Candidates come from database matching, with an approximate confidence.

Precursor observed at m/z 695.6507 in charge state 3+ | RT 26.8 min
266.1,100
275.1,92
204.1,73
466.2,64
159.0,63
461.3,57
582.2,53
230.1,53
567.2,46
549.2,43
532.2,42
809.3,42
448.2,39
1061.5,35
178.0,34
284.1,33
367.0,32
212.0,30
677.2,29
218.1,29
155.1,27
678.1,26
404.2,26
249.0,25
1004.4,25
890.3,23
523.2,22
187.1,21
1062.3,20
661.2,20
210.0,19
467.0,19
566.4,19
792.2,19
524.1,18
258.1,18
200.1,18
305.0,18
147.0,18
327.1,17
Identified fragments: y1 (204.1), y2 (275.1), y3 (461.3), y4 (532.2), y5 (661.2), y7 (890.3), y8 (1004.4), y9 (1061.5), b2 (266.1), b3 (367.0), b4 (466.2), b5 (567.2), b5²⁺ (284.1), b7 (809.3), y1-NH3 (187.1), y2-NH3 (258.1), b2-NH3 (249.0), b4-H2O (448.2), b5-H2O (549.2), b6-H2O (677.2), b7-NH3 (792.2), Imm-W (159.0), y9 13C (1062.3)
Proposed peptide: HQTVTQNTNGNNDEAWAK(+57.02) [medium, 70%]
Observed mass: 2083.930 Da

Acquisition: Enzyme: trypsin. How were the ions fragmented? By HCD. MS2 resolution: low (0.5 m/z tolerance).